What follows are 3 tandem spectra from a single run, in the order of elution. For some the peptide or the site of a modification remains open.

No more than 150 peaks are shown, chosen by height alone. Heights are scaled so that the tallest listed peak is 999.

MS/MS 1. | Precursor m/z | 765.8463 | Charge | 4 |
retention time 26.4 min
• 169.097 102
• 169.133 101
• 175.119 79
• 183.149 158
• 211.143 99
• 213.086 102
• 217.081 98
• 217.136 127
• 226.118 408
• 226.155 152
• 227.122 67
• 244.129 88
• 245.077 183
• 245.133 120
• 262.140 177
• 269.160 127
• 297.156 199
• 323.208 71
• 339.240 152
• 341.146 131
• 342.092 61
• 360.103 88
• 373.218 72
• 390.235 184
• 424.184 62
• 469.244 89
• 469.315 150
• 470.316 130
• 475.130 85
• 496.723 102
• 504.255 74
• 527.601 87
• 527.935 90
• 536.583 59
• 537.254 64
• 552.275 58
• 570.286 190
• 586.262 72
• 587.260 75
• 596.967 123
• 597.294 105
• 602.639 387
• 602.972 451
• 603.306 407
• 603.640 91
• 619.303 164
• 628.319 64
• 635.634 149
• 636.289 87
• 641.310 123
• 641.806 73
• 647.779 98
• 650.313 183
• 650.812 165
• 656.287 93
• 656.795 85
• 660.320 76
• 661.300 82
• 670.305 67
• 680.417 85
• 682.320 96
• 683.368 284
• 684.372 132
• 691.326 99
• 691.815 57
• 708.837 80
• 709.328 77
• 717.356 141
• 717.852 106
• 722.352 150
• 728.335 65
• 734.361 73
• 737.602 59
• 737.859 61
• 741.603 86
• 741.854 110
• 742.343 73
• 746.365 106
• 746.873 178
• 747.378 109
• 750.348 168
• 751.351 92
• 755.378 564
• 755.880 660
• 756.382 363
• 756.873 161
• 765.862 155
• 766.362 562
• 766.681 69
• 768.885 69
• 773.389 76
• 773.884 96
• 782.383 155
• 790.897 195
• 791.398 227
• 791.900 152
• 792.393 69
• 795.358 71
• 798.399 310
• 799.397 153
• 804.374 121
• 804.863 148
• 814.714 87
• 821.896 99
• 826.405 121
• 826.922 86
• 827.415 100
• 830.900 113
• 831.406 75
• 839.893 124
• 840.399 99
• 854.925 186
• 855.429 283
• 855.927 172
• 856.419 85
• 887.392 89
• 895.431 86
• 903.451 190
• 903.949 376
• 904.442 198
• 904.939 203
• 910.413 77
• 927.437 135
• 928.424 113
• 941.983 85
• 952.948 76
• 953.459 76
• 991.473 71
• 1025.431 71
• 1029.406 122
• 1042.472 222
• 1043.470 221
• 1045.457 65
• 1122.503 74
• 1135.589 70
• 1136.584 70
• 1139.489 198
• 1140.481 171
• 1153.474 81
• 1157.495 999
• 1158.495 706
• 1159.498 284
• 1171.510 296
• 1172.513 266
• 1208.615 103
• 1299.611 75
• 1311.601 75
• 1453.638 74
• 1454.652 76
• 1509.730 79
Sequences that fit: {"KPDQTLDEDDPGAAPLKGS[Phospho]GTHMNDKDK": "moderate, 70%", "KPDQTLDEDDPGAAPLKGSGT[Phospho]HMNDKDK": "very weak, 25%"}
Observed mass: 3059.356 Da
What each peak is (top candidate): AP internal 169.10, PL-CO internal 183.15, PL internal 211.14, PD internal 213.09, DE-CO internal 217.08, b(4)-H2O++ 226.12, b(2) 226.16, y(2)-H2O 244.13, DE internal 245.08, y(2) 262.14, PGAA internal 297.16, PLK internal 339.24, PDQ internal 341.15, DED-H2O internal 342.09, DED internal 360.10, y(3) 390.24, b(4) 469.24, DEDD internal 475.13, y(14)+++ 536.58, b(5)-H2O 552.28, b(5) 570.29, y(11)-H3PO4++ 586.26, y(5) 619.30, b(12)-NH3++ 647.78, y(12)-H3PO4++ 650.31, y(12)-H3PO4++ iso1 650.81, b(12)++ 656.29, b(12)++ iso1 656.80, PDQTLD internal 670.31, b(6) 683.37, b(6) iso1 684.37, b(13)++ 691.82, y(6) 750.35, y(6) iso1 751.35, y(14)-H3PO4++ 755.38, y(14)-H3PO4++ iso1 755.88, y(14)-H3PO4++ iso2 756.38, y(15)-H3PO4++ 790.90, y(15)-H3PO4++ iso1 791.40, y(15)-H3PO4++ iso2 791.90, y(14)-H2O++ 795.36, b(7) 798.40, b(7) iso1 799.40, y(14)++ 804.37, y(16)-H3PO4++ 826.41, y(15)++ 839.89, y(15)++ iso1 840.40, y(17)-H3PO4++ 854.93, y(17)-H3PO4++ iso1 855.43, y(17)-H3PO4++ iso2 855.93, y(7) 887.39, y(18)-H3PO4++ 903.45, y(18)-H3PO4++ iso1 903.95, b(8)-NH3 910.41, b(8) 927.44, b(9)-NH3 1025.43, b(9) 1042.47, b(9) iso1 1043.47, y(9) 1045.46, b(10)-H2O 1139.49, b(10) 1157.50, b(10) iso1 1158.50, b(10) iso2 1159.50, y(11)-H3PO4 1171.51, y(11)-H3PO4 iso1 1172.51, y(12)-H3PO4 1299.61, y(25)-H3PO4++ 1311.60, b(14) 1453.64, b(14) iso1 1454.65, y(14)-H3PO4 1509.73

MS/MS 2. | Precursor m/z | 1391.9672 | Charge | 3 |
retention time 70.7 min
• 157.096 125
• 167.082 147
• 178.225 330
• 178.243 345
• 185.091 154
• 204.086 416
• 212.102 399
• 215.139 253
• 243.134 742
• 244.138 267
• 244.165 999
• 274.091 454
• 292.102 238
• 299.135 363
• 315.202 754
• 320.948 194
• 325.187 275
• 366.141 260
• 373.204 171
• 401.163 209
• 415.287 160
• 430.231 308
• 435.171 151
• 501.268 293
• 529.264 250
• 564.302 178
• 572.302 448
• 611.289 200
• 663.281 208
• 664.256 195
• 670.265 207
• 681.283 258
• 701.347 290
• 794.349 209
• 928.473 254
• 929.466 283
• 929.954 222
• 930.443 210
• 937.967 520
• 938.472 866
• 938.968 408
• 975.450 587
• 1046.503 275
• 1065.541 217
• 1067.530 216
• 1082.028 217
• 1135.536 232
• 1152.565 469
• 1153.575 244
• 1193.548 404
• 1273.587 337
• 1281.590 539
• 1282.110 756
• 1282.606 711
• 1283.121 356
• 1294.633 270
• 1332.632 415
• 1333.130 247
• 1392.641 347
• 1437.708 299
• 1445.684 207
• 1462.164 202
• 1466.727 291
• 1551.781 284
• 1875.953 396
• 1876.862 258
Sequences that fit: {"IELPNS[Phospho]TSTEVEMTPSSEASEPVQNGNLSHNIEAADAPK": "very weak, 25%", "IELPNSTS[Phospho]TEVEMTPSSEASEPVQNGNLSHNIEAADAPK": "very weak, 25%", "IELPNST[Phospho]STEVEMTPSSEASEPVQNGNLSHNIEAADAPK": "very weak, 15%", "IELPNSTST[Phospho]EVEMTPSSEASEPVQNGNLSHNIEAADAPK": "very weak, 15%", "something unlisted": "very weak, 20%"}
Observed mass: 4172.880 Da
What each peak is (top candidate): a(2) 215.14, b(2) 243.13, b(2) iso1 244.14, y(2) 244.17, y(3) 315.20, LPN internal 325.19, PSSE internal 401.16, y(4) 430.23, y(5) 501.27, y(6) 572.30, y(7) 701.35, y(9) 928.47, y(18)-NH3++ 929.47, y(18)++ 937.97, y(18)++ iso1 938.47, y(18)++ iso2 938.97, y(10) 1065.54, y(11)-NH3 1135.54, y(11) 1152.57, y(11) iso1 1153.58, y(25)++ 1281.59, y(28)++ 1462.16

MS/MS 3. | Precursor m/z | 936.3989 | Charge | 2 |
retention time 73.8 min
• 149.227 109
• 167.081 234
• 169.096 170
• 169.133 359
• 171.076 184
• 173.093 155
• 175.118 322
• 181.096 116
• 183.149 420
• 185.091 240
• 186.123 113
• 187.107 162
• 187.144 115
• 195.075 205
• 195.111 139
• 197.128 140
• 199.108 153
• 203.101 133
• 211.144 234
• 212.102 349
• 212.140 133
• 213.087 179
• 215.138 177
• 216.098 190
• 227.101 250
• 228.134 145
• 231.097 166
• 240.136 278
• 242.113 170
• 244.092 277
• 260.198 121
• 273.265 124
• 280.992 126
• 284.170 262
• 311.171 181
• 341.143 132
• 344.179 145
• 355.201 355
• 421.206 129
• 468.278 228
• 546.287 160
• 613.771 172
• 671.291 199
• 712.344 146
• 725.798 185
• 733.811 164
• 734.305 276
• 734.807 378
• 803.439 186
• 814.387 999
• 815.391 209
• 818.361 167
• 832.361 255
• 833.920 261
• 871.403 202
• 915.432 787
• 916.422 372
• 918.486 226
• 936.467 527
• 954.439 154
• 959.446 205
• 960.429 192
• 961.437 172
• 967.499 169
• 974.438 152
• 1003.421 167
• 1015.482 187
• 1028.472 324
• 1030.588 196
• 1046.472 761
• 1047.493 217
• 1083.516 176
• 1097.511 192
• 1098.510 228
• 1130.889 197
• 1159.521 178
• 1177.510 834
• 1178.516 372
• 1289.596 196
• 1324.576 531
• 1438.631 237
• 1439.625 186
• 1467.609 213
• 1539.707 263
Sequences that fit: {"TAC[Carbamidomethyl]TNFMMTPY[Phospho]VVTR": "very strong, 99%"}
Molecular formula: C77H123N20O26PS3
Bond coverage: 8 of 14
Observed mass: 1870.783 Da
Residues the ladder does not order: T1-A2, C3-T4, P10-T14
What each peak is: b(2) 173.09, y(1) 175.12, y(6) 814.39, y(6) iso1 815.39, y(7) 915.43, y(8)-H2O 1028.47, y(8) 1046.47, y(9) 1177.51, y(9) iso1 1178.52, y(10) 1324.58, y(11) 1438.63, y(11) iso1 1439.63

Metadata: Material from Mus musculus was analysed. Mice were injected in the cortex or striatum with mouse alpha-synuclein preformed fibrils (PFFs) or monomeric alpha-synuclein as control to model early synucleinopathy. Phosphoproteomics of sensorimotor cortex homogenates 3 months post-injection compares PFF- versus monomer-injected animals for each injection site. Experimental condition: strain: C57; material: sensorimotor cortex homogenate; treatment: alpha-synuclein preformed fibrils; time: 3 months post-injection; extract: phosphopeptide enrichment (PolyMAC). The enzyme used for digestion was trypsin. Fragment spectra were generated by HCD and measured on Orbitrap Fusion Lumos.